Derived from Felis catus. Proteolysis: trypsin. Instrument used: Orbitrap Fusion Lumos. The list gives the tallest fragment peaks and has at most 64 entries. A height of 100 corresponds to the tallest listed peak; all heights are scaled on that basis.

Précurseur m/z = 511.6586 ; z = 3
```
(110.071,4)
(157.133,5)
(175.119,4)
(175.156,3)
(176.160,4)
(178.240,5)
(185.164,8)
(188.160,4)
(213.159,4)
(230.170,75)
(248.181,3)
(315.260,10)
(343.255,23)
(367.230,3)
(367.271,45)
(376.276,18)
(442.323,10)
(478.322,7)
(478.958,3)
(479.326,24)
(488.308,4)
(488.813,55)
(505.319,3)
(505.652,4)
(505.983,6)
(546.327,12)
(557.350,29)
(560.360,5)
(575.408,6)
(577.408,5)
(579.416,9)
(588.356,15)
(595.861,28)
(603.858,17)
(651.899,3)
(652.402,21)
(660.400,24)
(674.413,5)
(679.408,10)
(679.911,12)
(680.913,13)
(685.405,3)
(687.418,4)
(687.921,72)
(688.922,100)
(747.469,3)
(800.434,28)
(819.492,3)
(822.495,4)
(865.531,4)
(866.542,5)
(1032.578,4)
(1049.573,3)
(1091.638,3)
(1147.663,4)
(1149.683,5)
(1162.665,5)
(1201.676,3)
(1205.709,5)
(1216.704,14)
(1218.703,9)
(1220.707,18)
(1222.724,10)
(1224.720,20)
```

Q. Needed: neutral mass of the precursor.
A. Take the m/z, subtract 1.00728, multiply what remains by 3, and you get 1531.954 Da.

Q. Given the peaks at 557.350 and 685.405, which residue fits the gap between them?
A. Spacing 128.055 -> glutamine (Q), residue mass 128.059.

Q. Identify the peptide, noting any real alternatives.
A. (tmt)-LVDQDK(tmt)K(tmt) [0.99]

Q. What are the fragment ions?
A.
- 230.170: whole tag
- 315.260: a1
- 343.255: b1
- 367.271: y2++
- 376.276: y1
- 442.323: b2
- 488.813: y4++
- 505.652: prec-H2O+++
- 505.983: prec-NH3+++
- 546.327: y5++
- 557.350: b3
- 595.861: y6++
- 685.405: b4
- 800.434: b5
- 1091.638: y5